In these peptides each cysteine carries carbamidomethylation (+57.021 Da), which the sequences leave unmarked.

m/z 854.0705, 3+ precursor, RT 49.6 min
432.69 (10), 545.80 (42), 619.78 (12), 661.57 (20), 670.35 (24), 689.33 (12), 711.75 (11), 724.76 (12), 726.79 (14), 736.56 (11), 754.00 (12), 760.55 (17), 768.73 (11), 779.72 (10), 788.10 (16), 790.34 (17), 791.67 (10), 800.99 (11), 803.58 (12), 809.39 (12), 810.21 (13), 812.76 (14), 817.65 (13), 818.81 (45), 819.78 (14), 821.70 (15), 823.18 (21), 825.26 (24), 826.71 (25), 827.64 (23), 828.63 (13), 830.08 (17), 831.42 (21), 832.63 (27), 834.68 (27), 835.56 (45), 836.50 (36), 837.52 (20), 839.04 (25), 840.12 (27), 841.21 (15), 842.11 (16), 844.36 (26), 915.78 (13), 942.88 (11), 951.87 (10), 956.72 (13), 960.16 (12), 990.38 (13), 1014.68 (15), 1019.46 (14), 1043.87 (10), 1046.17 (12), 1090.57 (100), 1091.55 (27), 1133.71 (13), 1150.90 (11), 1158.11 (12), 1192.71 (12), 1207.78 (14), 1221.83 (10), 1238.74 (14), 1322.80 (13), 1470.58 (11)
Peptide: EHSPDLVTMDITMPEM[Oxidation]DGITALK [fairly confident, 90%]
Formula: C108H178N26O39S3
Calculated mass: 2559.1907 Da
Bond coverage: 4 of 22
From protein: Chemotaxis protein CheY (cheY, P24072)
Residues whose order the peaks leave open: E1-I11, P14-A21, L22-K23
Fragment matches: y10^2+ 545.80, b11^2+ 619.78, b12^2+ 670.35, b15-H2O^2+ 840.12, y10 1090.57, y10 isotope 1091.55, b21^2+ 1150.90, b11 1238.74, y12 1322.80, b13 1470.58

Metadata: Sample from Bacillus subtilis subsp. subtilis str. 168. Conditions of this sample: strain: 168 trp+; material: cells (intracellular proteins); extract: Lys-C digest; method: LTQ Orbitrap Elite, CID. Fragment ions were generated by CID. MS2 resolution: low (0.5 m/z tolerance).